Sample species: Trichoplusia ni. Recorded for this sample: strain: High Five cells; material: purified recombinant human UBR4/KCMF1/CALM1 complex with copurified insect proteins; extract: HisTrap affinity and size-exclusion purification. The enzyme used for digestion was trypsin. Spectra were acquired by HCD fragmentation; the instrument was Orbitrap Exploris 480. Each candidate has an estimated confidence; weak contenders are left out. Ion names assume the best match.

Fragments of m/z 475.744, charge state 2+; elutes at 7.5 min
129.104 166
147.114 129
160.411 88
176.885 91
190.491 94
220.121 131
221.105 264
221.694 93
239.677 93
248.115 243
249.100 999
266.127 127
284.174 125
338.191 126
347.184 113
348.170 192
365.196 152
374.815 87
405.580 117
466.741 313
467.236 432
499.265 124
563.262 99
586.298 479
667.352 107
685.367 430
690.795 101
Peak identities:
147.11,y1+ +K
284.17,y2+ +H
499.27,y5+ +GAS
586.30,y6+ +S
685.37,y7+ +V
266.13,b2+ +QH
365.20,b3+ +V
129.10,y1-H2O+
667.35,y7-H2O+
248.12,b2-H2O+
249.10,b2-NH3+
347.18,b3-H2O+
348.17,b3-NH3+
563.26,b6-NH3+
466.74,precursor-H2O++
467.24,precursor-NH3++
Sequence: QHVSGASHK
Chance of being right: 0.99
PTMs: none; Molecular formula: C39H63N15O13; Calculated mass: 949.4730 Da; Share of listed intensity explained: 77%; Protein: Uncharacterized protein LOC113494730 (LOC113494730, A0A7E5VL01); Protein's organism: Trichoplusia ni; Observed mass: 949.473 Da; Stretches of unproven order: Q1-H2, G5-S7